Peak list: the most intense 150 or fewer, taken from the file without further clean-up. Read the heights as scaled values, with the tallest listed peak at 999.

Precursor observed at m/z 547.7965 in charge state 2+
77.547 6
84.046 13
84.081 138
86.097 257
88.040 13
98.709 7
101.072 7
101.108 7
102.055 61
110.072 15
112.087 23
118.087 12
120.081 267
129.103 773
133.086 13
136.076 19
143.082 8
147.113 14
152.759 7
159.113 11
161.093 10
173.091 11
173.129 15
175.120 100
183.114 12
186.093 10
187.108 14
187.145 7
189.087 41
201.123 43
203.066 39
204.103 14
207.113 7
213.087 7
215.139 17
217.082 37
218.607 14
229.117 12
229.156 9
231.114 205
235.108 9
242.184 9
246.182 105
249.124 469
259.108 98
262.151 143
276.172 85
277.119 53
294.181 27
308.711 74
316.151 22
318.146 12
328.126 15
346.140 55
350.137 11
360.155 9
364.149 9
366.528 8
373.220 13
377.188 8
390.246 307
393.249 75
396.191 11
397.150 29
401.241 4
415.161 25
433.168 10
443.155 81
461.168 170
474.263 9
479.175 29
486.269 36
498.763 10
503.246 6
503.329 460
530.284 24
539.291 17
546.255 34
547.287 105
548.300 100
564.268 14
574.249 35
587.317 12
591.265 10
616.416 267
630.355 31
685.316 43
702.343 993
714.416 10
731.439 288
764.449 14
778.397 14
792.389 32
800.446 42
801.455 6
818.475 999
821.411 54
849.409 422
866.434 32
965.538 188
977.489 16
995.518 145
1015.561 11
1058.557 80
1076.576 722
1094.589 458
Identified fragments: [(84.046, "Imm-E-18"), (84.081, "Imm-K-17"), (86.097, "Imm-L/I"), (88.040, "Imm-D"), (101.108, "Imm-K"), (102.055, "a1"), (112.087, "Imm-R-17"), (120.081, "Imm-F"), (175.120, "y1"), (201.123, "internal-DI-28"), (203.066, "internal-SD"), (207.113, "internal-FS-28"), (229.117, "internal-DI"), (235.108, "internal-FS"), (242.184, "internal-IK"), (249.124, "a2"), (259.108, "b2-18"), (262.151, "y2"), (277.119, "b2"), (308.711, "y5^2+"), (316.151, "internal-SDI"), (346.140, "b3-18"), (350.137, "internal-FSD"), (364.149, "b3"), (373.220, "y3-17"), (390.246, "y3"), (461.168, "b4-18"), (474.263, "y8-18^2+"), (479.175, "b4"), (503.329, "y4"), (539.291, "prec-17^2+"), (574.249, "b5-18"), (616.416, "y5"), (714.416, "y6-17"), (731.439, "y6"), (818.475, "y7"), (965.538, "y8"), (1094.589, "prec")]
Rank 1: EFSDIIKSR
Confidence in the match: secure
Mods: none
Formula: C48H79N13O16
Precursor error: +1.5 ppm
Backbone bonds with an ion: 8 of 8
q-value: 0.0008
Protein's organism: Homo sapiens
Precursor neutral mass: 1093.578 Da

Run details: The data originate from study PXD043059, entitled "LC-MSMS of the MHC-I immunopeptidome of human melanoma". The biological source of the sample is Homo sapiens. Experimental condition: extract: MHC class I immunoprecipitated peptides. The samples were not digested with a protease. The instrument was orbitrap.